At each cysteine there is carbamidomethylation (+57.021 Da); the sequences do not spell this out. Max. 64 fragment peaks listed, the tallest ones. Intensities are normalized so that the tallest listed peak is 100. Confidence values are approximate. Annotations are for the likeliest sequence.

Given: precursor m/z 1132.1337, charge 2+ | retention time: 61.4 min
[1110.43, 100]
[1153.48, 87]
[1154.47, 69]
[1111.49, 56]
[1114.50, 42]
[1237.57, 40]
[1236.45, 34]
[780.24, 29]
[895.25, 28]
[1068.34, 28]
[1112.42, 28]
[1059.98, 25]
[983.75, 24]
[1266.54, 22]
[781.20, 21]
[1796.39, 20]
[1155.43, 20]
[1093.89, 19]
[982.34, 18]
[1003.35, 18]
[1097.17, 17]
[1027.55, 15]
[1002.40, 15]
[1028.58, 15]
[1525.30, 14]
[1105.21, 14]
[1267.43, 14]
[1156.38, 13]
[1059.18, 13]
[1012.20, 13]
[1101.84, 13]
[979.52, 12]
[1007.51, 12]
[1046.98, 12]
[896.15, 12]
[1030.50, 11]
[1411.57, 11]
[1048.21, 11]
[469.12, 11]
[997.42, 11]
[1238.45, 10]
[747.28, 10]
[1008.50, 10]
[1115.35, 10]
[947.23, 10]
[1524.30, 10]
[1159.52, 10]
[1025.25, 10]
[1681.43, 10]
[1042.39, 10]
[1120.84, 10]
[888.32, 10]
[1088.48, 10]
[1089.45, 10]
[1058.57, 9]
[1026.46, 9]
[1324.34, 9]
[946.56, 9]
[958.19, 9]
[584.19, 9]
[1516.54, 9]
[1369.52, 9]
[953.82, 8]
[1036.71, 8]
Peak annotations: 747.28 [b6+], 979.52 [b8-H2O+], 997.42 [b8+], 1059.18 [b18++ or y18-H2O++], 1110.43 [b9+], 1111.49 [b9+ isotope], 1153.48 [y10+], 1154.47 [y10+ isotope], 1266.54 [y11+], 1267.43 [y11+ isotope], 1411.57 [y12-H2O+], 1516.54 [y13+]
Best candidate: KKFETLSYLPPLTDEQLLK
Probability: 90%
Modifications: none
Error: +0.8 ppm
Backbone bonds with an ion: 3 of 18
Stretches of unproven order: K1-L6, S7-Y8, P10-K19

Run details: Protease for the digest: trypsin. The spectra were recorded with CID fragmentation. Fragments were measured at unit resolution, so match them within 0.5 m/z.